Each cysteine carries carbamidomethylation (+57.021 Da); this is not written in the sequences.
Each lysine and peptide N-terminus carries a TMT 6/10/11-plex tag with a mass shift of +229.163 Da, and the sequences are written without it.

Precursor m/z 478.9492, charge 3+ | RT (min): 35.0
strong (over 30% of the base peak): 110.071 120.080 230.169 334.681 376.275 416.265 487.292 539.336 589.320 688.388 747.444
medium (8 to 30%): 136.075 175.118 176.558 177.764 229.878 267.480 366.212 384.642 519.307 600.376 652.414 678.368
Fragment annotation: 120.080 immonium F, 175.118 y1, 230.169 whole tag, 416.265 y3, 487.292 y4, 589.320 b3, 600.376 y5, 688.388 b4, 747.444 y6
Putative peptide: VMEVFLAQLR
Assignment confidence: 0.99
Other candidates: -
Mods: only the fixed ones | Chemical formula: C63[13C]4H112N15[15N]O16S | Mass error: -0.7 ppm | Backbone bonds with an ion: 6 of 9 | Source protein: Phosphatidylinositol glycan anchor biosynthesis class S (PIGS, A0A8V1AGL5) | Organism: Gallus gallus | Precursor neutral mass: 1433.826 Da

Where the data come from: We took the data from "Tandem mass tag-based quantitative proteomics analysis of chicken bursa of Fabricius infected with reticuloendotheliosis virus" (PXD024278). The sample is from Gallus gallus. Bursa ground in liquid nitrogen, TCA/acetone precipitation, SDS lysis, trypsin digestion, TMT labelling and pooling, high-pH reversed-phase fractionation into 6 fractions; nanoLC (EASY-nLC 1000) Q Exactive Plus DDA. Conditions of this sample: strain: specific-pathogen-free chicken; material: bursa of Fabricius; fraction: 8. Protein digestion was performed with trypsin. Setup: Q Exactive Plus, HCD.